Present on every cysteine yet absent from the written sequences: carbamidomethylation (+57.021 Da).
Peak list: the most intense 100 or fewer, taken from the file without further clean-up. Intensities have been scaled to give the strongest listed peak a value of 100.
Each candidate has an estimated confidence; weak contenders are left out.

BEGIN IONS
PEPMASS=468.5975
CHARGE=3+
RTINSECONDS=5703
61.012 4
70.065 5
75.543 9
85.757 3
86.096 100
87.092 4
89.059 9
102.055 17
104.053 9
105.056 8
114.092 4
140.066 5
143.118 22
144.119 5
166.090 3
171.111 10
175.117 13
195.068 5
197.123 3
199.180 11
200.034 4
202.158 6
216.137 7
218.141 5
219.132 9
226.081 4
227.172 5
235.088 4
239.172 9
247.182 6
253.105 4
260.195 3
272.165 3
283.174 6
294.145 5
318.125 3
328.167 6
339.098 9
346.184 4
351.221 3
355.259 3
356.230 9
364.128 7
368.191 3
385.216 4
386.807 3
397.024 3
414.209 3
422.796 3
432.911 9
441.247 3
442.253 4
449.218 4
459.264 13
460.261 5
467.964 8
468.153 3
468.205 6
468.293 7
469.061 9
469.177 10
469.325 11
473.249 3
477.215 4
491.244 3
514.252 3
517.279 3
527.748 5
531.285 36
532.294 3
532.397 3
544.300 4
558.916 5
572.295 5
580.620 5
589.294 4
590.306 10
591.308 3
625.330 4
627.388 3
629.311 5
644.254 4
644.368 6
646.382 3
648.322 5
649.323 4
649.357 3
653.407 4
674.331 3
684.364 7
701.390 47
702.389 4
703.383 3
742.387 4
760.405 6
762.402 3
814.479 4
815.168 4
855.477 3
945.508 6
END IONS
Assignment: LIMTMLGLENIR
Chance of being right: 0.99
Modifications: none | Elemental formula: C61H110N16O17S2 | Error: +2.2 ppm | Explained intensity: 51% | Backbone bonds with an ion: 7 of 11 | From protein: Aspartate--tRNA(Asp/Asn) ligase (aspS, I3R2A4) | Neutral mass: 1402.771 Da
Peak identities: y1 at 175.117; y4 at 531.285; y5 at 644.368; y6 at 701.390; y7 at 814.479; y8 at 945.508; y10++ at 589.294; b2 at 227.172; b4 at 459.264; b5 at 590.306; b6 at 703.383; b7 at 760.405; y3-NH3 at 385.216; y4-NH3 at 514.252; y6-NH3 at 684.364; b4-H2O at 441.247; b5-H2O at 572.295; b7-H2O at 742.387; b8-H2O at 855.477; a2 at 199.180; parent++ at 702.389; LG-CO internal at 143.118; LG internal at 171.111; IMTM internal at 477.215; imm L/I at 86.096; imm E at 102.055; imm M at 104.053; b5 iso1 at 591.308

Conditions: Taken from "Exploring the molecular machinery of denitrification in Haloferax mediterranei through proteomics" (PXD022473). The material is from Haloferax mediterranei ATCC 33500. Sample details: strain: R-4 (ATCC 33500); material: membrane fraction (detergent micelles); genotype: wild type; treatment: anaerobic with 50 mM nitrate (denitrifying); time: 6 days anaerobic incubation; medium: 20% salt water with 0.5% yeast extract; extract: Triton X-100 solubilised membrane proteins; method: reversed-phase peptide LC, positive ESI QTOF, Auto MS/MS. The sample was digested using trypsin. The fragments were produced by CID.